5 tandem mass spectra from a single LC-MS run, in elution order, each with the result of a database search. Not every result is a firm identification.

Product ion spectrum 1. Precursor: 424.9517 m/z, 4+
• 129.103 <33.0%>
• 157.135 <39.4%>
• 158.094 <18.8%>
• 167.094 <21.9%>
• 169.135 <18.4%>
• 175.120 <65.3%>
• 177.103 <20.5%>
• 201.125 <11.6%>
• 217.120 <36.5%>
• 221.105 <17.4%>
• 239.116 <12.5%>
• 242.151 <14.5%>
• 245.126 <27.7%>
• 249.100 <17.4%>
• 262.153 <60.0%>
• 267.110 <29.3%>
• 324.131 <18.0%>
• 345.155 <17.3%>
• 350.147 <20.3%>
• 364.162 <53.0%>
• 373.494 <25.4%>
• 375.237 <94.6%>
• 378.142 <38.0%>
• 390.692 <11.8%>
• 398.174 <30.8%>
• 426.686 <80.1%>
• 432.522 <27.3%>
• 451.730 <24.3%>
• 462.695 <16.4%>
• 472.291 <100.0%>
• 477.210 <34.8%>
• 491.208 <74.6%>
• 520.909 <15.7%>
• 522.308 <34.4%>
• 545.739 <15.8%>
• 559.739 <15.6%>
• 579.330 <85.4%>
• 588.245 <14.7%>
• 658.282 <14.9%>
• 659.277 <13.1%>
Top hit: HEERQDEH[Carbamidomethyl]GFISR
Conf.: 0.35
Other contenders: [Carbamidomethyl]-HEERQDEHGFISR, probability 0.15; HEERQDE[Carbamidomethyl]HGFISR, probability 0.10; H[Carbamidomethyl]EERQDEHGFISR, probability 0.05; another sequence or form, probability 0.35
Neutral mass: 1695.778 Da
Marked peaks (first sequence):
* 158.094 = y_1-NH3
* 175.120 = y_1
* 201.125 = internal-IS
* 239.116 = a_2
* 245.126 = y_2-NH3
* 249.100 = b_2-H2O
* 262.153 = y_2
* 267.110 = b_2
* 324.131 = internal-EH[Carbamidomethyl]
* 373.494 = b_8^3
* 375.237 = y_3
* 378.142 = b_3-H2O
* 398.174 = b_6^2
* 451.730 = y_7^2
* 462.695 = b_7^2
* 522.308 = y_4
* 559.739 = b_8^2
* 579.330 = y_5
* 588.245 = b_9^2

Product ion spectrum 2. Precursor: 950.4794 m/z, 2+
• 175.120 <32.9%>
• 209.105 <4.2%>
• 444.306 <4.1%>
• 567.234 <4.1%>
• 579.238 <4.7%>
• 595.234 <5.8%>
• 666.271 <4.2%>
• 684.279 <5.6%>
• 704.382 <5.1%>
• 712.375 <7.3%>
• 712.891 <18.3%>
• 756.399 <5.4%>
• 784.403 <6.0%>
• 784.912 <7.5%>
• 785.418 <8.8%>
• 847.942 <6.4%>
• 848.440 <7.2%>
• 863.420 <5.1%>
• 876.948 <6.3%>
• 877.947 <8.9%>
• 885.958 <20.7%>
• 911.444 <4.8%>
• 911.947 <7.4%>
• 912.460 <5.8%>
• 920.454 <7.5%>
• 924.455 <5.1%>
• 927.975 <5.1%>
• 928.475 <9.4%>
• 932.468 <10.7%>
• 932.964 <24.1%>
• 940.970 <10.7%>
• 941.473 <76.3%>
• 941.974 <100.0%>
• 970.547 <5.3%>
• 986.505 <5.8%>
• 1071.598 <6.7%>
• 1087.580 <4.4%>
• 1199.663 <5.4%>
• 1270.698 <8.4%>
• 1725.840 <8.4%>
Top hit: EW[Oxidation]GSHAQTSQIQSIRR
Conf.: 0.40
Other contenders: another sequence or form, probability 0.60
Neutral mass: 1898.944 Da
Marked peaks:
* 175.120 = y_1
* 209.105 = internal-HA
* 444.306 = y_3
* 595.234 = b_5-H2O
* 666.271 = b_6-H2O
* 684.279 = b_6
* 704.382 = y_12-NH3^2
* 712.891 = y_12^2
* 756.399 = y_13^2
* 784.912 = y_14^2
* 785.418 = y_14^2 M+1
* 863.420 = b_15^2
* 876.948 = y_15-H2O^2
* 885.958 = y_15^2
* 941.473 = p-H2O^2
* 941.974 = p-NH3^2
* 970.547 = y_8-NH3
* 1071.598 = y_9-NH3
* 1199.663 = y_10-NH3
* 1270.698 = y_11-NH3
* 1725.840 = b_15

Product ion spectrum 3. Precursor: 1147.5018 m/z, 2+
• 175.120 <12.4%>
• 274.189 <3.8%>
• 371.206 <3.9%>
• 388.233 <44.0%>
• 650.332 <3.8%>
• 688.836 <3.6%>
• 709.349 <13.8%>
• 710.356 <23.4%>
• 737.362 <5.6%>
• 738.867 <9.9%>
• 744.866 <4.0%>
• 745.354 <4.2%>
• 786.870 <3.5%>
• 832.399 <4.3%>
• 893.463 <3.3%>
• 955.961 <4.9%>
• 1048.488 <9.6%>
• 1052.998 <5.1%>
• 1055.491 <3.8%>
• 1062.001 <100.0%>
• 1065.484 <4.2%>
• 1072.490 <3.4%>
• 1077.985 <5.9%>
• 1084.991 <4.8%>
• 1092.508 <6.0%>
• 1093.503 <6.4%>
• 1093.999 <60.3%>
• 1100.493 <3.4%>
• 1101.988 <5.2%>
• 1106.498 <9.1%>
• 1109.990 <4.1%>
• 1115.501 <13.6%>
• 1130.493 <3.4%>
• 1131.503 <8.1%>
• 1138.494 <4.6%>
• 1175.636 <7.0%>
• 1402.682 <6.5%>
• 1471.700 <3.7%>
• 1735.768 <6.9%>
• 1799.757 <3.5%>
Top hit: unassigned
Neutral mass: 2292.989 Da

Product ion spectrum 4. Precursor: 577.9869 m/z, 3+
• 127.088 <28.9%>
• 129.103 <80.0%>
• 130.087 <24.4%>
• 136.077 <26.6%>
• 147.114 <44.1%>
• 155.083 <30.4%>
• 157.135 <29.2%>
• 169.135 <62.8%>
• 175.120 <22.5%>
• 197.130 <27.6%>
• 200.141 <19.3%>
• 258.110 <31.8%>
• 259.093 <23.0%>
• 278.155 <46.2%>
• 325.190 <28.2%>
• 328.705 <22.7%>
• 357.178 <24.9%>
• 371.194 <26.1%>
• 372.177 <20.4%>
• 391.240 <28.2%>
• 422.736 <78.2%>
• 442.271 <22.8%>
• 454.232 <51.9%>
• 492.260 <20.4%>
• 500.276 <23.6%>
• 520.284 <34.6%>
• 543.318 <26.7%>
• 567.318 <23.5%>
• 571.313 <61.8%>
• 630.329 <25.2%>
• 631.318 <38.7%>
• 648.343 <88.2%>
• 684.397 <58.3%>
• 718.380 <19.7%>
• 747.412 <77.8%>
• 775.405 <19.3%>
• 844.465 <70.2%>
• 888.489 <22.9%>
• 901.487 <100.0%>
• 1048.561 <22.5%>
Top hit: IAKEEIFGPVQQ[Deamidated]IMK
Conf.: 0.98
Formula: C79H130N18O23S; Share of listed intensity explained: 90%; Protein's organism: Homo sapiens; Neutral mass: 1730.939 Da; Order taken from the database: I1-E4
Marked peaks:
* 127.088 = internal-GP-CO
* 129.103 = y_1-H2O
* 130.087 = y_1-NH3
* 147.114 = y_1
* 155.083 = internal-GP
* 157.135 = a_2
* 169.135 = internal-PV-CO
* 197.130 = internal-PV
* 200.141 = internal-AK
* 258.110 = internal-QQ[Deamidated]
* 259.093 = internal-EE
* 278.155 = y_2
* 325.190 = internal-PVQ
* 357.178 = internal-VQQ[Deamidated]
* 371.194 = internal-QQ[Deamidated]I
* 372.177 = internal-EEI
* 391.240 = y_3
* 422.736 = y_7^2
* 442.271 = b_4
* 454.232 = internal-PVQQ[Deamidated]
* 500.276 = internal-KEEI
* 520.284 = y_4
* 543.318 = a_5
* 567.318 = internal-PVQQ[Deamidated]I
* 571.313 = b_5
* 631.318 = y_5-NH3
* 648.343 = y_5
* 684.397 = b_6
* 747.412 = y_6
* 844.465 = y_7
* 888.489 = b_8
* 901.487 = y_8
* 1048.561 = y_9

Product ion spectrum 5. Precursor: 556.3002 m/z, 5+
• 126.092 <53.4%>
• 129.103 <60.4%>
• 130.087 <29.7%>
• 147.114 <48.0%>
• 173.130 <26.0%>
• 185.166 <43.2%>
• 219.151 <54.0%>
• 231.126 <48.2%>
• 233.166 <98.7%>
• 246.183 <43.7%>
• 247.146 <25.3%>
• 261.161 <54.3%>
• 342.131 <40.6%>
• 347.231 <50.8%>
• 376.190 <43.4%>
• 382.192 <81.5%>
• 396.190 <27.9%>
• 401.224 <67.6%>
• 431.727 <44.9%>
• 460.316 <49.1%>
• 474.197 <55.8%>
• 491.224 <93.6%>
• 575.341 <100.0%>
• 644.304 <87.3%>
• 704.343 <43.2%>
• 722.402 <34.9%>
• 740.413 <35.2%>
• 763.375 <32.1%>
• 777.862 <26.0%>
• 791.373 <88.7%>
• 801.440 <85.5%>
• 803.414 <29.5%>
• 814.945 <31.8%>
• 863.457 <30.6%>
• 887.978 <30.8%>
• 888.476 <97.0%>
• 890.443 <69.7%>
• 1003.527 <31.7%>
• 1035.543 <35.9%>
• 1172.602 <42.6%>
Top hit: no reliable match
Neutral mass: 2776.465 Da

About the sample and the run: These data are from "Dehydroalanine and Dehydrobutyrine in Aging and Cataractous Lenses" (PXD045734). Organism(s): Homo sapiens. Sample conditions: material: lens fiber cells; extract: urea-insoluble fraction. Proteins were proteolysed with trypsin. Mass spectrometer: Q Exactive. Fragmentation method: HCD.